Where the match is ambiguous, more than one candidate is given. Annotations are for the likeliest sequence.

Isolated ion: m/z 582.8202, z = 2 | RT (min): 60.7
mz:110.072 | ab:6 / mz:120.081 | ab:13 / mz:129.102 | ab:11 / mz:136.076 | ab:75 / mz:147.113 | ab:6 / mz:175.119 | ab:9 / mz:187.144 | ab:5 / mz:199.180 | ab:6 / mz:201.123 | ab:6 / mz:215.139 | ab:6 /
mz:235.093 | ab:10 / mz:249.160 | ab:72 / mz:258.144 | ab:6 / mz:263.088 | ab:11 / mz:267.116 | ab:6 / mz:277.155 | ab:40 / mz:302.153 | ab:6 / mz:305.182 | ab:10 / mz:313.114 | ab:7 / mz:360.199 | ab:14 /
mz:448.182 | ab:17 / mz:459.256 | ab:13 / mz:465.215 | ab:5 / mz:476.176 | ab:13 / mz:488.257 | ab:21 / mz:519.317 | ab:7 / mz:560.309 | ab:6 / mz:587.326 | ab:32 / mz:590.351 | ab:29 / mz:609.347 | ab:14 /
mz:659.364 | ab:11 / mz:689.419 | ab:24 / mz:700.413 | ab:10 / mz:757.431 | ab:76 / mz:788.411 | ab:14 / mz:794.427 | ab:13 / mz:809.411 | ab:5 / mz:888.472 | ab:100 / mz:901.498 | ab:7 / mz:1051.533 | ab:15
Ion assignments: y1 175.12, y3 360.20, y4 488.26, y5 587.33, y6 700.41, y7 757.43, y8 888.47, y9 1051.53, b2 277.16, b4 465.22, b6-H2O 659.36, a2 249.16, internal MGL 302.15, imm Y 136.08
Leading candidate: LYMGLVQGQR, 90%
Mods: none; Elemental formula: C51H85N15O14S; Precursor mass error: +11.8 ppm; Share of listed intensity explained: 64%; Measured neutral mass: 1163.626 Da

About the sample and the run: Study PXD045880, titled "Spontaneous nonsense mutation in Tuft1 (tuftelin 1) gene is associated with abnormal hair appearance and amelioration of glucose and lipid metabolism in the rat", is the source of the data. Organism of origin: Rattus norvegicus. Proteins were subjected to digestion with trypsin. Mass spectrometer: Orbitrap Exploris 480. Fragmentation method: HCD.